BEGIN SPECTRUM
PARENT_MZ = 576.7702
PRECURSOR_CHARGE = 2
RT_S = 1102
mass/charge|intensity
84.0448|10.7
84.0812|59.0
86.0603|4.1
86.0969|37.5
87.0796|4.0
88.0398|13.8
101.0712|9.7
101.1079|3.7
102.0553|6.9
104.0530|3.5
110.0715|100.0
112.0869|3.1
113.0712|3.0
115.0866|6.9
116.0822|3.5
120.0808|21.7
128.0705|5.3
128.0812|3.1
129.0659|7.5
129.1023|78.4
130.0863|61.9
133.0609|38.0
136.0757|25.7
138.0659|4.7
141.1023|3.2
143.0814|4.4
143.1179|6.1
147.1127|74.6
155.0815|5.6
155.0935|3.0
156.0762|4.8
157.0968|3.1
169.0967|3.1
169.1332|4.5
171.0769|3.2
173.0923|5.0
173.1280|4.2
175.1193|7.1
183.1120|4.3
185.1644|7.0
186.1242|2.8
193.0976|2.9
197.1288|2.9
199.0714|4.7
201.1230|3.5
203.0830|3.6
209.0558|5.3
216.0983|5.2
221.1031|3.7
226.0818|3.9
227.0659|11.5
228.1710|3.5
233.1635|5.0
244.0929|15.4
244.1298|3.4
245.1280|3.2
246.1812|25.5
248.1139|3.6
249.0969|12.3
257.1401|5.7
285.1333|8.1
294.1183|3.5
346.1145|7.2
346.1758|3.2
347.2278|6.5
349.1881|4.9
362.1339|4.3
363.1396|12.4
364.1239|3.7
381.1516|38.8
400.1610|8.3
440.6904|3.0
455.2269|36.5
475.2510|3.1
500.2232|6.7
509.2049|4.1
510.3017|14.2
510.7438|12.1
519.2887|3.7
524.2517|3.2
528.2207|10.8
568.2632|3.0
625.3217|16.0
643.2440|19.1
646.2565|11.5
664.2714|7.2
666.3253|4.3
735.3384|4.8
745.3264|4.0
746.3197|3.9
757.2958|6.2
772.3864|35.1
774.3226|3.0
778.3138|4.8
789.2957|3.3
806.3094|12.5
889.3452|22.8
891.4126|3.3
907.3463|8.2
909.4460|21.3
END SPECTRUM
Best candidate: DQHFDYTVK (prob. 0.99)
Mods: none; Theoretical neutral mass: 1151.5247 Da; Precursor error: +1.0 ppm; Bonds covered: 7 of 8; Protein match: ABC transporter, substrate-binding protein, family 3 (HMP0721_1730, E6MI25); Residues the ladder does not order: D1-Q2
Matched peaks:
110.0715: H immonium
129.1023: y1-H2O
147.1127: y1
130.0863: y1-NH3
84.0812: K-NH3 immonium
381.1516: b3
455.2269: y7++
772.3864: y6
136.0757: Y immonium
246.1812: y2
889.3452: b7-H2O
120.0808: F immonium
909.4460: y7
643.2440: b5
625.3217: y5
244.0929: b2
88.0398: a1
806.3094: b6
363.1396: b3-H2O
510.7438: y8-NH3++
227.0659: b2-NH3
528.2207: b4
84.0448: Q-NH3 immonium
101.0712: Q immonium
400.1610: HFD internal
285.1333: HF internal
500.2232: a4
347.2278: y3
257.1401: HF-CO internal
216.0983: a2
778.3138: a6
183.1120: TV-H2O internal
173.1280: TV-CO internal
226.0818: b2-H2O
364.1239: b3-NH3
101.1079: K immonium
228.1710: y2-H2O
201.1230: TV internal

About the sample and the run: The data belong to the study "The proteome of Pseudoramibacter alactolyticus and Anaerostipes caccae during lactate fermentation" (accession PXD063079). The study covers Anaerostipes caccae and Pseudoramibacter alactolyticus. Conditions of this sample: material: cells; time: mid-exponential phase. The proteins were cleaved with trypsin. The spectra come from Q Exactive, and fragmentation was by HCD.